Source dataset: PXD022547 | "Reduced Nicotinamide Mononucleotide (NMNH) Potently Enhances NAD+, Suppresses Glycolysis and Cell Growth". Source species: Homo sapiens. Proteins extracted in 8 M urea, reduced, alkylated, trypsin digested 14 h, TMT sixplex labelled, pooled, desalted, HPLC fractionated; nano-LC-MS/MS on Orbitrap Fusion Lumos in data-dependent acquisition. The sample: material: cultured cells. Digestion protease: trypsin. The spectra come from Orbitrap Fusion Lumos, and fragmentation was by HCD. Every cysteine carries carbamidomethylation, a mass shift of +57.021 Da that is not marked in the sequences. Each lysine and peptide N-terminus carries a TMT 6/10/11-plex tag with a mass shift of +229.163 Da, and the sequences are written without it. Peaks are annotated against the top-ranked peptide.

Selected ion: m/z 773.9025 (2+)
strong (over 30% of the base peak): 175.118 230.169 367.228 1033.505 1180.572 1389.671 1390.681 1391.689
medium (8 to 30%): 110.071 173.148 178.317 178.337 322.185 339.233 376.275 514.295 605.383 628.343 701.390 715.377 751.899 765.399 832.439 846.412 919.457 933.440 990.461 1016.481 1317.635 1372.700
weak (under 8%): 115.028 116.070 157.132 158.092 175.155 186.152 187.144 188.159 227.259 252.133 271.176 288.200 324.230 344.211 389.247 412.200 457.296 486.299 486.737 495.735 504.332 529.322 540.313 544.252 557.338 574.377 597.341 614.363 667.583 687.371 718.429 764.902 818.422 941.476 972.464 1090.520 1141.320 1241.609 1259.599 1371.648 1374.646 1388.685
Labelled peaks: immonium H at 110.071; y1-NH3 at 158.092; y1 at 175.118; intact tag at 230.169; y2-NH3 at 271.176; y2 at 288.200; a1 at 339.233; b1 at 367.228; y3 at 389.247; a2 at 486.299; b7^2+ at 495.735; b2 at 514.295; y5-NH3 at 540.313; y5 at 557.338; y6 at 614.363; b3 at 628.343; a4 at 687.371; y7 at 701.390; b4 at 715.377; parent-H2O^2+ at 764.902; y8 at 832.439; b5 at 846.412; y9 at 919.457; b6 at 933.440; b7 at 990.461; y10-NH3 at 1016.481; y10 at 1033.505; y11 at 1180.572; b10 at 1259.599
Candidates, best first:
1. HFNSMSGPATLR, probability 99%
Elemental formula: C64[13C]4H108N19[15N]O19S
Cleavages seen: 10 of 11
Protein's organism: Homo sapiens
Order not shown by the fragments: P8-A9